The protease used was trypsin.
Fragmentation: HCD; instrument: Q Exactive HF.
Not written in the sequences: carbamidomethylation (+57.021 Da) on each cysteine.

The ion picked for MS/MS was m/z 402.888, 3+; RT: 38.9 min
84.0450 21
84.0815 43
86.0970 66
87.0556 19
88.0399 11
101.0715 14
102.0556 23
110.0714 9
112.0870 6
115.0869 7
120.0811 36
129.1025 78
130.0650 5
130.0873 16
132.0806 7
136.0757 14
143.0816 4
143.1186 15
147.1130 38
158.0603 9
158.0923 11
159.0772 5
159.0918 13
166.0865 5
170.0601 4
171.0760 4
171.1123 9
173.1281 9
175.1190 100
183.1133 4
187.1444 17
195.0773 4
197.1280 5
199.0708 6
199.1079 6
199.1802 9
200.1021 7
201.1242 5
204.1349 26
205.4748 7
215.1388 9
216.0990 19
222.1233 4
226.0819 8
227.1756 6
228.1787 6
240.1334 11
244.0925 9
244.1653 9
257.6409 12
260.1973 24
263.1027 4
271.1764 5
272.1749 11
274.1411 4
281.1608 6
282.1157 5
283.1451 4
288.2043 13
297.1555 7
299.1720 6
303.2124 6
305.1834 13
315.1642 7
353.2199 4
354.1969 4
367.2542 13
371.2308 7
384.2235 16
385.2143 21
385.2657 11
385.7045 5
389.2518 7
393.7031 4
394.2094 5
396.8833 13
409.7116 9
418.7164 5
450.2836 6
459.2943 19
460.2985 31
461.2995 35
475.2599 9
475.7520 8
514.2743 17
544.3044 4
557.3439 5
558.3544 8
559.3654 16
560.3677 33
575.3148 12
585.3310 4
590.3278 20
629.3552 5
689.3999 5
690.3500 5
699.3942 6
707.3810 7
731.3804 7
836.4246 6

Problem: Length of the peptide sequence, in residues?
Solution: The peptide has 9 residues.

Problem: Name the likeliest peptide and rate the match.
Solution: EKLEEQFKR (0.99)

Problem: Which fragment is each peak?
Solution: y1 = 175.12 | y2 = 303.21 | y3 = 450.28 | y5 = 707.38 | y5++ = 354.20 | y6 = 836.42 | y6++ = 418.72 | y7++ = 475.26 | b3 = 371.23 | b5++ = 315.16 | y1-NH3 = 158.09 | y4-NH3++ = 281.16 | y5-NH3 = 690.35 | y6-H2O++ = 409.71 | b2-H2O = 240.13 | b3-H2O = 353.22 | a1 = 102.06 | parent-H2O+++ = 396.88 | E-H2O immonium = 84.05 | K-NH3 immonium = 84.08 | L/I immonium = 86.10 | Q immonium = 101.07 | R-NH3 immonium = 112.09 | F immonium = 120.08

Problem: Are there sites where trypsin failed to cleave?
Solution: 2, located after K2 and K8.

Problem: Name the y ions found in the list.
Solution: y1, y2, y3, y5, y6 and y7.